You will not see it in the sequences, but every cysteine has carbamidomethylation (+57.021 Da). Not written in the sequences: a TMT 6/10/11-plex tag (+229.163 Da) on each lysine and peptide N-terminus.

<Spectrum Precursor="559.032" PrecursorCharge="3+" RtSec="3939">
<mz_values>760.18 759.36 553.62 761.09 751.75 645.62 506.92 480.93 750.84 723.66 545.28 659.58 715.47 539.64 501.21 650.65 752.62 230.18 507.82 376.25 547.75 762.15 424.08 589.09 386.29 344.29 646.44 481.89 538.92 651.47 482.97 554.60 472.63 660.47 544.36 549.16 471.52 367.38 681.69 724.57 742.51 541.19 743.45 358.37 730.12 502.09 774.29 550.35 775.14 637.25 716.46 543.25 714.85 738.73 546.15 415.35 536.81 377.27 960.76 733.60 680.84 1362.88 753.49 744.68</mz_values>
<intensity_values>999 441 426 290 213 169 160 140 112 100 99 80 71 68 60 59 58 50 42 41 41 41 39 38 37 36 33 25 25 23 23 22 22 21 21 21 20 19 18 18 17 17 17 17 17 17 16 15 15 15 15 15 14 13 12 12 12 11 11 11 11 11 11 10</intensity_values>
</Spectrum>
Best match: RQ[Deamidated]ISNIKK (confidence 90%)
Modified residues: deamidation on Q2; Formula: C66[13C]12H138N17[15N]3O19; Theoretical neutral mass: 1674.0761 Da; Protein: Zinc finger E-box-binding homeobox 2 (ZEB2, O60315); Taxon: Homo sapiens; Observed mass: 1674.074 Da
Identified fragments: {"y1+": 376.25, "y1+ isotope": 377.27, "b1+": 386.29, "y3++": 424.08, "y4++": 480.93, "y7++": 645.62, "b7++": 650.65, "b4+": 715.47, "b4+ isotope": 716.46}

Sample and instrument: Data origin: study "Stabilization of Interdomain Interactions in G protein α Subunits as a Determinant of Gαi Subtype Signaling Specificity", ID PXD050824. The sample was obtained from Homo sapiens. The protein sample was treated with trypsin for digestion. Acquisition details: instrument Orbitrap Fusion, fragmentation CID. Fragment masses are of low resolution, good to about 0.5 m/z.